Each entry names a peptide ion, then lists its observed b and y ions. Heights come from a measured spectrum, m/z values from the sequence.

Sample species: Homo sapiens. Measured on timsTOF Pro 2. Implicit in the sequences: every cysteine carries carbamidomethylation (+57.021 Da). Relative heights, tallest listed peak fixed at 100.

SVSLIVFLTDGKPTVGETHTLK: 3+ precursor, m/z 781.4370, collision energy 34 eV
260.197	45	y2
274.140	20	b3
387.224	63	b4
393.211	40	y7^2
500.308	28	b5
541.796	31	y10^2
599.351	12	y5
599.376	37	b6
605.843	35	y11^2
634.354	27	y12^2
691.867	23	y13^2
728.394	13	y6
742.391	54	y14^2
746.445	22	b7
785.415	75	y7
798.933	25	y15^2
859.529	32	b8
872.467	100	y16^2
872.480	50	b17^2
884.484	41	y8
922.002	67	y17^2
923.004	47	b18^2
960.576	7	b9
978.544	78	y18^2
985.531	32	y9
991.533	30	b19^2
1035.086	38	y19^2
1078.602	77	y20^2
1082.584	26	y10
1267.700	18	y12
1483.775	20	y14

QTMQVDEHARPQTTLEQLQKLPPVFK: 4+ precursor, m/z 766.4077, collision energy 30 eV
230.114	65	b2
294.181	88	y2
361.154	85	b3
490.302	70	y4
587.355	64	y5
598.777	62	b10^2
599.371	100	y10^2
663.893	66	y11^2
700.439	65	y6
703.308	33	b6
720.435	83	y12^2
828.534	50	y7
956.593	32	y8

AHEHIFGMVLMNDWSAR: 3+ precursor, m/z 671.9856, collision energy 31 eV
396.693	53	b7^2
462.213	87	b8^2
475.205	38	b4
496.735	54	y8^2
511.747	100	b9^2
519.267	41	y4
568.289	71	b10^2
588.289	44	b5
633.810	37	b11^2
634.294	72	y5
735.357	64	b6
748.337	35	y6
748.345	62	b13^2
792.379	35	b7
879.378	52	y7
884.900	15	b15^2
923.419	68	b8
992.462	34	y8
1022.488	19	b9
1091.530	37	y9
1135.572	76	b10

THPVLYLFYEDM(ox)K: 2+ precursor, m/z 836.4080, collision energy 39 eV
239.114	100	b2
336.167	76	b3
435.235	65	b4
538.218	65	y4
548.319	32	b5
701.281	54	y5
711.382	48	b6
848.349	64	y6
961.434	40	y7
1124.497	46	y8
1237.581	62	y9
1433.702	62	y11

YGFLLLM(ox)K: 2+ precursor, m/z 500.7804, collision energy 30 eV
221.092	75	b2
294.148	70	y2
368.160	88	b3
407.232	64	y3
481.245	72	b4
520.316	66	y4
633.400	38	y5
707.413	47	b6
780.469	47	y6
837.490	100	y7

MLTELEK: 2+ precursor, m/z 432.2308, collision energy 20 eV
245.132	25	b2
276.155	9	y2
389.239	24	y3
475.222	17	b4
518.282	17	y4
588.306	12	b5
619.330	100	y5
717.349	12	b6
732.414	82	y6

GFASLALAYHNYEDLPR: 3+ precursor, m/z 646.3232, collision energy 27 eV
276.134	30	b3
363.166	13	b4
385.256	34	y3
476.250	22	b5
522.249	2	y8^2
547.287	31	b6
603.781	27	y9^2
629.325	30	y5
639.299	31	y10^2
660.372	17	b7
695.841	36	y11^2
719.344	22	b13^2
731.360	80	y12^2
731.409	14	b8
787.902	63	y13^2
792.389	21	y6
831.418	100	y14^2
833.399	13	b15^2
866.936	47	y15^2
906.432	26	y7
1043.490	12	y8
1206.554	22	y9
1390.675	22	y11
1461.712	18	y12